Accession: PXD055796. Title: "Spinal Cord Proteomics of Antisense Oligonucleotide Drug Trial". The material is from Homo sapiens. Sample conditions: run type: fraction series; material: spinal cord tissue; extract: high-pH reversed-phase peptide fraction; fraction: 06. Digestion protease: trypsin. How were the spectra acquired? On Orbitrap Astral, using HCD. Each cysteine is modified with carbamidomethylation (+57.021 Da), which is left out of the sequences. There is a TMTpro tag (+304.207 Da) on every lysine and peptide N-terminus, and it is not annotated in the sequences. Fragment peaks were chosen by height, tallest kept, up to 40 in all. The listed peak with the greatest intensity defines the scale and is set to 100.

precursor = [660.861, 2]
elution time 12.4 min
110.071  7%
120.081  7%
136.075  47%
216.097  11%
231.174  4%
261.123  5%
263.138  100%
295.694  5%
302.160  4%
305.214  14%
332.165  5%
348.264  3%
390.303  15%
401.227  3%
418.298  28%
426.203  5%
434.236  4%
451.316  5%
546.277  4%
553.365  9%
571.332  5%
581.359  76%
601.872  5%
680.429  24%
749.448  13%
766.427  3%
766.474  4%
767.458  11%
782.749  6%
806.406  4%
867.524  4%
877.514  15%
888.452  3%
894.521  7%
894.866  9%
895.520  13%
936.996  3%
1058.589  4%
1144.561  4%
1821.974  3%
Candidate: IYVSQYPF
Posterior probability: 99%
Mods: only the fixed ones
Molecular formula: C59[13C]7H94N10[15N]2O16
Theoretical neutral mass: 1319.7086 Da
Source protein: Fibulin-5 (FBLN5, Q9UBX5)
Location: 441-448
Stretches of unproven order: P7-F8
Annotation: 263.138 y(2), 426.203 y(3), 418.298 b(1), 581.359 b(2), 680.429 b(3), 767.458 b(4), 895.520 b(5), 1058.589 b(6), 749.448 b(4)-H2O, 877.514 b(5)-H2O, 390.303 a(1), 553.365 a(2), 867.524 a(5), 216.097 int SQ, 261.123 int YP, 120.081 imm(F), 136.075 imm(Y), 305.214 tag ion